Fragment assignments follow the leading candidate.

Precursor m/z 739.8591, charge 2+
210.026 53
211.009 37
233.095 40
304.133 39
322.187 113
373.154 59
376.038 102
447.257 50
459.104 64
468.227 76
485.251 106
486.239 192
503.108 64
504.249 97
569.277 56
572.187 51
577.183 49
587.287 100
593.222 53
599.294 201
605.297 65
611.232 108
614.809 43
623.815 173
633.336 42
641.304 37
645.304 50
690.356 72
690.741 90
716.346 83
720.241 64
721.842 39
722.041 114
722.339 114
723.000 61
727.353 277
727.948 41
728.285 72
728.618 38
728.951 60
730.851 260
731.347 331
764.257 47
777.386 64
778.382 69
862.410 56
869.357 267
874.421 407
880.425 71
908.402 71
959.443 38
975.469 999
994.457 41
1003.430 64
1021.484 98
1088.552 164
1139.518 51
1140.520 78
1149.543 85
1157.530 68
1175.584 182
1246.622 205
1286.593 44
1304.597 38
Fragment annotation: {"233.095": "b2", "304.133": "b3", "322.187": "y2", "373.154": "b4-18", "468.227": "y3-17", "485.251": "y3", "486.239": "b5-18", "504.249": "b5", "587.287": "b6-18", "599.294": "y4", "605.297": "b6", "614.809": "y10-18(2+)", "623.815": "y10(2+)", "727.353": "y5", "730.851": "precursor-18(2+)", "731.347": "precursor-17(2+)", "862.410": "b8-18", "874.421": "y6", "880.425": "b8", "975.469": "y7", "1088.552": "y8", "1139.518": "b10-18", "1157.530": "b10", "1175.584": "y9", "1246.622": "y10", "1286.593": "b11-18", "1304.597": "b11"}
Possible peptides:
  TMASITFQNYFR: very high
Molecular formula: C67H99N17O19S | Calculated mass: 1477.7024 Da | Precursor error: +0.9 ppm | Bonds covered: 10 of 11 | Protein's organism: Staphylococcus aureus | Precursor neutral mass: 1477.704 Da | Order not fixed by the main ion series: T1-M2

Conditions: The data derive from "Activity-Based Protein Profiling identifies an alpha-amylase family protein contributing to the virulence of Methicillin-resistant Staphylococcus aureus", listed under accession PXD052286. Source species: Staphylococcus aureus. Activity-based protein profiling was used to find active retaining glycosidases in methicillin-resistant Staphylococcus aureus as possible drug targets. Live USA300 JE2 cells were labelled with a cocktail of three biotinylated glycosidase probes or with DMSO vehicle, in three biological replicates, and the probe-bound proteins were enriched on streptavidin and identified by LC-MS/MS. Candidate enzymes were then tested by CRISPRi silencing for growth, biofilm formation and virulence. The protease here was trypsin. Precursors were fragmented using CID; instrument: LTQ Orbitrap.